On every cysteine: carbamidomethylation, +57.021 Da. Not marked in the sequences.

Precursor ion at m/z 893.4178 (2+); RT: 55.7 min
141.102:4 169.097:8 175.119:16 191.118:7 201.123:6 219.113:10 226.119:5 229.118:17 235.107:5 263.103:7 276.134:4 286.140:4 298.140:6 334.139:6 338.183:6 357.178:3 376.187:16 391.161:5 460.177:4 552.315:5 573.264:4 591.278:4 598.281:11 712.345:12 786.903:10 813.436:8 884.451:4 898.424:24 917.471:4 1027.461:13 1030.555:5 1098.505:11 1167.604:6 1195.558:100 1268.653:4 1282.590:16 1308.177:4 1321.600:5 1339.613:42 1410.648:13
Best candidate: LDFAGSPAEWCTLYR - 0.99
PTMs: only the fixed ones
Molecular formula: C81H116N20O24S
Error: +1.0 ppm
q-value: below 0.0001
Protein's organism: Frankia alni
Observed mass: 1784.821 Da
Residues the ladder does not order: L1-D2, T12-L13
Annotated peaks: y1 at 175.119, y2 at 338.183, y4 at 552.315, y5 at 712.345, y6 at 898.424, y7 at 1027.461, y8 at 1098.505, y9 at 1195.558, y9^2 at 598.281, y10 at 1282.590, y11 at 1339.613, y12 at 1410.648, b2 at 229.118, b3 at 376.187, b6 at 591.278, y11-H2O at 1321.600, b6-H2O at 573.264, a2 at 201.123, internal-PA-CO at 141.102, internal-PA at 169.097, internal-FA-CO at 191.118, internal-FA at 219.113, internal-DF-CO at 235.107, internal-DF at 263.103, internal-FAG at 276.134, internal-PAE at 298.140, internal-DFA at 334.139, internal-DFAG at 391.161

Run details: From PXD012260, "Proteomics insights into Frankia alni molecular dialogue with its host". The sample material stems from Frankia alni ACN14a. Sample conditions: strain: ACN14a. Digested with trypsin. Mass spectrometer: Q Exactive.